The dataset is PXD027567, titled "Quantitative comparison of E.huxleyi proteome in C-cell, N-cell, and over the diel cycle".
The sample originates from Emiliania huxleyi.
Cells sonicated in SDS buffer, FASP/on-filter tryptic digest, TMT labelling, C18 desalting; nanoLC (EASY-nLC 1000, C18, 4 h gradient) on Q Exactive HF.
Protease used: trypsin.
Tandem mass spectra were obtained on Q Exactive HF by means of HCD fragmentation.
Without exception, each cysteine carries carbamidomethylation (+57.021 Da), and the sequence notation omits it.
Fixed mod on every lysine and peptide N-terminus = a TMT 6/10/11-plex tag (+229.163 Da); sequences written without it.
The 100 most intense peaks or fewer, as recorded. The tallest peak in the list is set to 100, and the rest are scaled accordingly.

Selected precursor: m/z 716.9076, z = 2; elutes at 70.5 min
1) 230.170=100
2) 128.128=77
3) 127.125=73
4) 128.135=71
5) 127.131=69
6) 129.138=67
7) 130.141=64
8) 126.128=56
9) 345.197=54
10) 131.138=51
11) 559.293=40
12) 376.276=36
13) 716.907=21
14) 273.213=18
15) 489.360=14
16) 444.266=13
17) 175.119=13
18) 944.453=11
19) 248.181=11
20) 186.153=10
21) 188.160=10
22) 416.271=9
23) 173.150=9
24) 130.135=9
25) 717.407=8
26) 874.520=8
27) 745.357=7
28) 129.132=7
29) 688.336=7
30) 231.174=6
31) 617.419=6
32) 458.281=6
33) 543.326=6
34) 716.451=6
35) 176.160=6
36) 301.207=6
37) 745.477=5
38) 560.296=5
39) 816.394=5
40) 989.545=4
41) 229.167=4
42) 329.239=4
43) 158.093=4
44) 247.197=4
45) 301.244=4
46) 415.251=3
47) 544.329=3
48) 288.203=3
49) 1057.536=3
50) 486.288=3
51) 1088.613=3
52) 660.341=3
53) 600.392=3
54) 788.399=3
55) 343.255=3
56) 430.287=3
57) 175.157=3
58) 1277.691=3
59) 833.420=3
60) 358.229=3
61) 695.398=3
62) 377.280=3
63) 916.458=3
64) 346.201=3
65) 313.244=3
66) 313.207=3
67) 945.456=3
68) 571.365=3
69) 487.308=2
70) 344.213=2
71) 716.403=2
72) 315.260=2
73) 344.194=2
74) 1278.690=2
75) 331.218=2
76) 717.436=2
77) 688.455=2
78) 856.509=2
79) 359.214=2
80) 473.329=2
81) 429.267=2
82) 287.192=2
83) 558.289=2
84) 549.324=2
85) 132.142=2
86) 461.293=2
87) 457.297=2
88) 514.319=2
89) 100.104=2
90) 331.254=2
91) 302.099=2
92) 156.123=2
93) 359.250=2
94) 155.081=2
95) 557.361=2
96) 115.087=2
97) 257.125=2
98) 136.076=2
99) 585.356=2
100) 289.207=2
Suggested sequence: DVDEGAQLK [secure]
Theoretical neutral mass: 1431.7975 Da
Precursor mass error: +2.2 ppm
Explained intensity: 82%
Precursor neutral mass: 1431.801 Da
Order not shown by the fragments: none
Fragment assignments: tag reporter at 126.13 | tag reporter at 127.13 | tag reporter at 127.13 | tag reporter at 128.13 | tag reporter at 128.14 | tag reporter at 129.13 | tag reporter at 129.14 | tag reporter at 130.14 | tag reporter at 130.14 | tag reporter at 131.14 | tag reporter isotope at 132.14 | whole tag at 230.17 | whole tag isotope at 231.17 | internal-GAQ at 257.13 | internal-DEG at 302.10 | b1+ at 345.20 | b1+ isotope at 346.20 | y1-NH3+ at 359.25 | y1+ at 376.28 | y1+ isotope at 377.28 | a2+ at 416.27 | b2+ at 444.27 | y2+ at 489.36 | b3+ at 559.29 | b3+ isotope at 560.30 | y3-NH3+ at 600.39 | y3+ at 617.42 | a4+ at 660.34 | b4+ at 688.34 | y4+ at 688.46 | prec++ at 716.91 | prec++ isotope at 717.41 | b5+ at 745.36 | y5+ at 745.48 | a6+ at 788.40 | b6+ at 816.39 | y6-H2O+ at 856.51 | y6+ at 874.52 | a7+ at 916.46 | b7+ at 944.45 | b7+ isotope at 945.46 | y7+ at 989.55 | b8+ at 1057.54 | y8+ at 1088.61